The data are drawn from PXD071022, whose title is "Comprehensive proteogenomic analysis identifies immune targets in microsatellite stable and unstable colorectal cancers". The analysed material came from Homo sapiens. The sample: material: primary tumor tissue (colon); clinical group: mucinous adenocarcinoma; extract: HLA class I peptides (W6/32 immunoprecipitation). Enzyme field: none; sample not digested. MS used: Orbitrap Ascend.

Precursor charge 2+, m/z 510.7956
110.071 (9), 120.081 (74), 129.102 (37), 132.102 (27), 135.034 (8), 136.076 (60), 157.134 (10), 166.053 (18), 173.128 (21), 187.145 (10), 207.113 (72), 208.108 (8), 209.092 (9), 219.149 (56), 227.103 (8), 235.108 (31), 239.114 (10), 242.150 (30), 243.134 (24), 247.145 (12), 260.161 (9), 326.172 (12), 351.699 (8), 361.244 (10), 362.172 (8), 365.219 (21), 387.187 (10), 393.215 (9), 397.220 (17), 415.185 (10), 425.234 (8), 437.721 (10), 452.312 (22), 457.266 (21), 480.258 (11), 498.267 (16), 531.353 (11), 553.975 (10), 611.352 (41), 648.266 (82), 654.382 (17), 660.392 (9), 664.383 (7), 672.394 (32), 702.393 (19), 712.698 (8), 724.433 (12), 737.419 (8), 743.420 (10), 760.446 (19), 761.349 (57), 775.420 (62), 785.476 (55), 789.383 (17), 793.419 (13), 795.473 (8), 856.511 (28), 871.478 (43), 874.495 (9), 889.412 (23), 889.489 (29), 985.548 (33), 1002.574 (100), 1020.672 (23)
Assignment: QPALLTHQL, probability 99%
Calculated mass: 1019.5764 Da | Precursor mass error: +0.3 ppm | Intensity explained: 21% | Bonds covered: 7 of 8 | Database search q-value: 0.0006 | Protein: Serine/threonine-protein kinase SIK3 (SIK3, Q9Y2K2) | Location: 714-722 | Species: Homo sapiens | Observed mass: 1019.577 Da | Order taken from the database: Q1-P2
Peak assignments: 132.102 [y1], 260.161 [y2], 397.220 [y3], 498.267 [y4], 611.352 [y5], 724.433 [y6], 795.473 [y7], 889.489 [b8], 242.150 [y2-H2O], 243.134 [y2-NH3], 480.258 [y4-H2O], 208.108 [b2-H2O], 209.092 [b2-NH3], 393.215 [b4-NH3], 743.420 [b7-H2O], 871.478 [b8-H2O], 110.071 [immonium H]
Likely also present: FVDEGIKTL, charge 2, m/z 511.28; its peaks: 247.145 [b2], 361.244 [y3], 362.172 [b3], 531.353 [y5], 660.392 [y6], 775.420 [y7], 874.495 [y8]